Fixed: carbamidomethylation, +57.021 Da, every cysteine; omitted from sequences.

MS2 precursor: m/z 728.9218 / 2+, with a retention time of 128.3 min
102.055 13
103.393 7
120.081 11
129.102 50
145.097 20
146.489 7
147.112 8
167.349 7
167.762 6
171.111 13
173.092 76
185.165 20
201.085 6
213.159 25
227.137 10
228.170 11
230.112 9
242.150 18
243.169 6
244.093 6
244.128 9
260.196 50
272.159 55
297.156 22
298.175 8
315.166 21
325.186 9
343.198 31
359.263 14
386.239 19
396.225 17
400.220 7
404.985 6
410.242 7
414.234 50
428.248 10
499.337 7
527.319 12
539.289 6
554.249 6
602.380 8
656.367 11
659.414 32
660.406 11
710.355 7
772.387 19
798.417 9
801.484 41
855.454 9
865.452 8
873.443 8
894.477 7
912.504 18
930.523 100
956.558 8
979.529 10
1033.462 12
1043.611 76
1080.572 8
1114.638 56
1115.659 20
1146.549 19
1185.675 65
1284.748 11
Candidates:
1) TAVAAIEAAGGSVVKL (almost certain)
PTMs: none; Molecular formula: C64H113N17O21; Share of listed intensity explained: 69%; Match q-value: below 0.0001; Taxon: Bacteroides intestinalis; Precursor neutral mass: 1455.829 Da; Residues whose order the peaks leave open: T1-A2, G11-V13, K15-L16
Annotated peaks: imm(E) (102.06), a2 (145.10), internal AV (171.11), b2 (173.09), internal EA (201.09), internal VK (228.17), internal AVA (242.15), y2-NH3 (243.17), internal GSV (244.13), y2 (260.20), b3 (272.16), b4-H2O (325.19), b4 (343.20), y3 (359.26), a5 (386.24), b5-H2O (396.23), b5 (414.23), b6 (527.32), y6 (602.38), b7 (656.37), y7 (659.41), y9 (801.48), b10 (855.45), b11-H2O (894.48), y10-H2O (912.50), y10 (930.52), y11 (1043.61), b13-H2O (1080.57), y12 (1114.64), y13 (1185.68), y14 (1284.75)

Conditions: Digestion protease: trypsin. Note that the data were acquired on Orbitrap Exploris 480 with HCD fragmentation.